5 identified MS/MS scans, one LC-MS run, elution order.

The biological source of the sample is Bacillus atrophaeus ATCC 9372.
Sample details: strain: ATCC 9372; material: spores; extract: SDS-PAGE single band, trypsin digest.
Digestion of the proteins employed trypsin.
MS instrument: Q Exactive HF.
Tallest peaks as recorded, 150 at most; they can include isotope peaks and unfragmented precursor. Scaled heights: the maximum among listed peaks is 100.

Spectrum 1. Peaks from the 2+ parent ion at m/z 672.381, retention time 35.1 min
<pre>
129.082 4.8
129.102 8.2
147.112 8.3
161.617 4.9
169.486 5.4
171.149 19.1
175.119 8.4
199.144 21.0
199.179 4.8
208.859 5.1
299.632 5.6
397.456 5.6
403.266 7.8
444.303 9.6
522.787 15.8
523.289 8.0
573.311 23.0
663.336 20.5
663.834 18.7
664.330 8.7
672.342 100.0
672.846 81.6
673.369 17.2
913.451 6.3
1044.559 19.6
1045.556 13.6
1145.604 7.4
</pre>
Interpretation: VVTPTNLTDKQK, probability 90%
Formula: C58H102N16O20
Theoretical neutral mass: 1342.7456 Da
Order not fixed by the main ion series: P4-D9, K10-Q11
Fragment annotation: y10++ 573.31, b2 199.14, y9 1044.56, a2 171.15, y9++ 522.79, y9 M+1 1045.56, y1 147.11, y1-H2O 129.10, y9++ M+1 523.29, y3 403.27, y10 1145.60

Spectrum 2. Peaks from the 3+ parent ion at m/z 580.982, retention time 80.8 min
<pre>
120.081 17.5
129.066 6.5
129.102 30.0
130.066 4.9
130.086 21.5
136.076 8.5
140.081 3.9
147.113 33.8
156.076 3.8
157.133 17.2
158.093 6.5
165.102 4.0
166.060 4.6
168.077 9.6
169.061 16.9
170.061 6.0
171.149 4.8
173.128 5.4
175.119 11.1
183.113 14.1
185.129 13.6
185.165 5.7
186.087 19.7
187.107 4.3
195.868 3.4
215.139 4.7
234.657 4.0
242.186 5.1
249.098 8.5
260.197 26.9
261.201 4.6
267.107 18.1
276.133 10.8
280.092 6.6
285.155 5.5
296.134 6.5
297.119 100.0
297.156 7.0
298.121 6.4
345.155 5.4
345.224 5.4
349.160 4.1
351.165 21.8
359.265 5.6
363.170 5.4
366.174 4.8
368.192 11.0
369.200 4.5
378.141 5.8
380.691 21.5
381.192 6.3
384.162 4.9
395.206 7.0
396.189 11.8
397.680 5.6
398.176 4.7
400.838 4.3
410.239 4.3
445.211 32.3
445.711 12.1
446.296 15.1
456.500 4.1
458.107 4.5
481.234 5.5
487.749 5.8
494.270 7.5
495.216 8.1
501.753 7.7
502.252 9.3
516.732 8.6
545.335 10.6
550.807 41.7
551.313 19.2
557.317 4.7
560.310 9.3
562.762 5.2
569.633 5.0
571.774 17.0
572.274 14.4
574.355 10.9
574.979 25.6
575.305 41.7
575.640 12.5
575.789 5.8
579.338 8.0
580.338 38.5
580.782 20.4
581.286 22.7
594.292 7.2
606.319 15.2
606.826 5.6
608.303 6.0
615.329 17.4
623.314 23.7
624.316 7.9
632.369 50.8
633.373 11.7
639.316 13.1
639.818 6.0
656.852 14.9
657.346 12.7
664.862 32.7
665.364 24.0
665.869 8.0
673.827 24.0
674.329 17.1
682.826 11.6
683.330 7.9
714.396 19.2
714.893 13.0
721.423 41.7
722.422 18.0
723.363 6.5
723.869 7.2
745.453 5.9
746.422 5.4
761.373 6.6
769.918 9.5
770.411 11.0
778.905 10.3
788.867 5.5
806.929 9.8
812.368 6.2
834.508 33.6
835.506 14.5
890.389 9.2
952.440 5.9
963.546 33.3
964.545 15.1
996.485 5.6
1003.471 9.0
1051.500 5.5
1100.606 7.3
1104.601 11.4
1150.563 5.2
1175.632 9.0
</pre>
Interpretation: QGQVVEHEIFQSVIK, probability 99%
Formula: C78H125N21O24
Theoretical neutral mass: 1739.9206 Da
Order not fixed by the main ion series: none
Fragment annotation: b3-NH3 297.12, parent-NH3+++ 575.31, y9++ 550.81, y6 721.42, y1 147.11, y7 834.51, y8 963.55, y11++ 664.86, b8-H2O++ 445.21, y1-H2O 129.10, y2 260.20, parent-H2O+++ 574.98, y11++ M+1 665.36, b6-H2O 623.31, y1-NH3 130.09, b7-H2O++ 380.69, b2 186.09, y12++ 714.40, y9++ M+1 551.31, int EH 267.11, y6 M+1 722.42, imm F 120.08, y10++ 615.33, b2-NH3 169.06, y10-H2O++ 606.32, y4 446.30, y8 M+1 964.55, y7 M+1 835.51, b11-H2O++ 639.32, y12++ M+1 714.89, parent-NH3+++ M+1 575.64, b8-H2O++ M+1 445.71, b4-NH3 396.19, b12-H2O++ 682.83, y5 574.36, int FQ 276.13, y14++ 806.93, b2-H2O 168.08, y13-NH3++ 769.92, b9-H2O++ M+1 502.25, int EH-H2O 249.10, int VEHE 495.22, y11++ M+2 665.87, b12-H2O++ M+1 683.33, b6-H2O M+1 624.32, b9-H2O++ 501.75, b5-H2O 494.27, y9 1100.61, b4-H2O 395.21, a2 158.09, b3-H2O 296.13, b3-NH3 M+1 298.12, b7-H2O++ M+1 381.19, b11-H2O++ M+1 639.82, y3 359.27, y10-H2O++ M+1 606.83, int GQV 285.16, y2-H2O 242.19, int VEH 366.17, y4-NH3++ 215.14, y2 M+1 261.20, int SV 187.11
Probably mixed in: IAPFHAGTNSISSIGLR (3+, m/z 580.98): y1 175.12, b2 185.13, y3 345.22, y6 632.37, y7 745.45, b10 996.49, y11 1104.60, y12 1175.63

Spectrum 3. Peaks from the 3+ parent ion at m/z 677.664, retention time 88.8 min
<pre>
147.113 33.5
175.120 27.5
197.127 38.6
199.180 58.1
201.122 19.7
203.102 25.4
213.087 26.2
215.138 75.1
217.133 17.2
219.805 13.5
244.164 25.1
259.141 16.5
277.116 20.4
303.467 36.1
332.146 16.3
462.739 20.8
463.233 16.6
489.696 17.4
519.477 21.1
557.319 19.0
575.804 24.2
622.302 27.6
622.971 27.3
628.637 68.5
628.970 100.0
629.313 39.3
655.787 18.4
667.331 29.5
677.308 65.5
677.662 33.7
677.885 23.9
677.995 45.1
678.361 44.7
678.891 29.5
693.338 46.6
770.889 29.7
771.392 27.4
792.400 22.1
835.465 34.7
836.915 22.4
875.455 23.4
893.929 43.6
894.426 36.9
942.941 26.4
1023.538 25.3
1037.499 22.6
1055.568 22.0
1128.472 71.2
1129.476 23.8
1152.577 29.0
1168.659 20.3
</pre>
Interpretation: FPDMFKDITDKATSTGEK, probability 90%
Formula: C89H139N21O31S
Theoretical neutral mass: 2029.9667 Da
Order not fixed by the main ion series: D3-M4, F5-D7, T9-K11, T13-E17
Fragment annotation: y17+++ M+1 628.97, y17+++ 628.64, y7 693.34, parent+++ M+1 678.00, y16++ 893.93, y16++ M+1 894.43, parent+++ 677.66, y1 147.11, y14++ 770.89, y6 622.30, y14++ M+1 771.39, b17++ 942.94, y11++ 575.80, y10 1037.50, a2 217.13

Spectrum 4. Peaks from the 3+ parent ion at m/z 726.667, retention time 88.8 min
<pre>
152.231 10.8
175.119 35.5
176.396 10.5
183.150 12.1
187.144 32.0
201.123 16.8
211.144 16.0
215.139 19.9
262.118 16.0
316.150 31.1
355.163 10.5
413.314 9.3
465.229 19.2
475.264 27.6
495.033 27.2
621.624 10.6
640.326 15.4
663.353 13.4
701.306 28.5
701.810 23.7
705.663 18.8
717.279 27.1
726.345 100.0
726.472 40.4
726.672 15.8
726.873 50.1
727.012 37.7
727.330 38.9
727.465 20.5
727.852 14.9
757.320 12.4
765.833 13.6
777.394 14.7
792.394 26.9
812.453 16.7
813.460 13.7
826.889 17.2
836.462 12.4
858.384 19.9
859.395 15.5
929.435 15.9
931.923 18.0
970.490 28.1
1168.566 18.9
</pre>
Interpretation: SDIFGKEPDEMHELIM[Oxidation]DR, probability 90%
Formula: C92H144N24O33S2
Theoretical neutral mass: 2176.9769 Da
Order not fixed by the main ion series: S1-I3, G5-K6, P8-M11, L14-D17
Fragment annotation: y1 175.12, b3 316.15, y11++ 701.31, y6 792.39, y11++ M+1 701.81, y14++ 858.38, y7++ 465.23, y15++ 931.92, y7 929.44, y12++ 765.83, y5 663.35, y12-NH3++ 757.32

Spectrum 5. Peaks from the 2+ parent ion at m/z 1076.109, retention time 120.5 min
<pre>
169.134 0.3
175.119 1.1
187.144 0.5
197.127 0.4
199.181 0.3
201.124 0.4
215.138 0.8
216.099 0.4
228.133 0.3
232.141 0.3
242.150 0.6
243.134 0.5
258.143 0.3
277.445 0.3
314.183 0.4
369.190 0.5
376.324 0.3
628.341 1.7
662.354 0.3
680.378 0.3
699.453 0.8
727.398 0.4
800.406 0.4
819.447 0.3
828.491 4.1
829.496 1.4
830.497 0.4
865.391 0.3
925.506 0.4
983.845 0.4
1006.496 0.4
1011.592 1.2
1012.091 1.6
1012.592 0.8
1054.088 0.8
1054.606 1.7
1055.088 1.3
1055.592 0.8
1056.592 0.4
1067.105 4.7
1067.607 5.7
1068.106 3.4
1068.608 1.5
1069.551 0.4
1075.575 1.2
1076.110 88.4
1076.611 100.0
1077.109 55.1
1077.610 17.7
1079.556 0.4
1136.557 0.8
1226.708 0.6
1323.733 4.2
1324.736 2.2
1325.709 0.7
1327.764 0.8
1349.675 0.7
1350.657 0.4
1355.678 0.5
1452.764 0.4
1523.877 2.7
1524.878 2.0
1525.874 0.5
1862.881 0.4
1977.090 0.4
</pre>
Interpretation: EITAGRPVTGILDELAAIVGR, probability 90%
Formula: C94H163N27O30
Theoretical neutral mass: 2150.2059 Da
Order not fixed by the main ion series: T3-R6, P7-V8, G10-D13, L15-V19
Fragment annotation: parent++ M+1 1076.61, parent++ 1076.11, parent++ M+2 1077.11, parent++ M+3 1077.61, parent-H2O++ M+1 1067.61, parent-H2O++ 1067.11, b13 1323.73, y8 828.49, parent-H2O++ M+2 1068.11, y15 1523.88, b13 M+1 1324.74, y15 M+1 1524.88, b6 628.34, y20++ M+1 1012.09, parent-H2O++ M+3 1068.61, y8 M+1 829.50, y20++ 1011.59, y1 175.12, y7 699.45, y20++ M+2 1012.59, a2 215.14, y13 1327.76, y12 1226.71, b2 243.13, y15 M+2 1525.87, int PV 197.13, b9 925.51, y3-NH3 314.18, b14 1452.76, b20 1977.09, y8 M+2 830.50, int VT 201.12, b13++ 662.35, int PV-CO 169.13, int VTG 258.14, y2 232.14